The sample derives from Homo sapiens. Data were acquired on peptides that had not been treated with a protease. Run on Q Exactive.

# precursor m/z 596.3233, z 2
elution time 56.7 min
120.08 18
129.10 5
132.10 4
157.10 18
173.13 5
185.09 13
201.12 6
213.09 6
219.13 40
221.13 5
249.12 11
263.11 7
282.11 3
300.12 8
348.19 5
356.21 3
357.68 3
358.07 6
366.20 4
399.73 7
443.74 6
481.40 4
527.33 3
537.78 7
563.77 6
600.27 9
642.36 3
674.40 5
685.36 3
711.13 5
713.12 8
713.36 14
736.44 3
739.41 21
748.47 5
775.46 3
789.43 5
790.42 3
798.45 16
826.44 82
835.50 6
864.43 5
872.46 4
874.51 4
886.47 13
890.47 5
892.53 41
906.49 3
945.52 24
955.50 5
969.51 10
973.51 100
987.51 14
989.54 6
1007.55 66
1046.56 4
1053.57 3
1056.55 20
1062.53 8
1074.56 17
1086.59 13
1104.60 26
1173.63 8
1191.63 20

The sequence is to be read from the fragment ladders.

Precursor m/z 596.3233 at 2+ works out to 1190.632 Da neutral mass.

The y series is read from the C-terminus and starts from water plus a proton (19.018):
y2 219.13: +200.11 = tentatively L/I + S, or T + V, order unknown
y3 366.20: +147.07 = F
y ion 748.47: +382.27 = residues left unassigned
y ion 835.50: +87.03 = S
y ion 892.53: +57.03 = G
y ion 1007.55: +115.02 = D
y ion 1104.60: +97.05 = P
Intact peptide (MH+) less the final y ion: 87.04 = S

Stepping through the b ions from the N-terminus, beginning from a proton (1.007):
b2 185.09: +184.08 = tentatively P + S, order unknown
b3 300.12: +115.03 = D
b ion 600.27: +300.15 = residues left unassigned
b ion 713.36: +113.09 = L/I
b ion 826.44: +113.08 = L/I
b ion 973.51: +147.07 = F
b ion 1074.56: +101.05 = T
Interval from the last b ion to the full peptide (MH+ less H2O): 99.07 = V

From b 600.27, y 748.47 and the neutral mass: 156.09 = R

The matched sequence, SPDGSRLLFTV, has a theoretical mass of 1190.630 Da. Telling L from I takes more than these masses.

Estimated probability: 99%
Peak annotations: 157.10 a2, 185.09 b2, 201.12 y2-H2O, 213.09 int PD, 219.13 y2, 221.13 int FT-CO, 249.12 int FT, 282.11 b3-H2O, 300.12 b3, 348.19 y3-H2O, 366.20 y3, 537.78 b10^2+, 600.27 b6, 685.36 a7, 713.36 b7, 748.47 y6, 798.45 a8, 826.44 b8, 835.50 y7, 874.51 y8-H2O, 892.53 y8, 945.52 a9, 955.50 b9-H2O, 973.51 b9, 989.54 y9-H2O, 1007.55 y9, 1046.56 a10, 1056.55 b10-H2O, 1074.56 b10, 1086.59 y10-H2O, 1104.60 y10, 1191.63 prec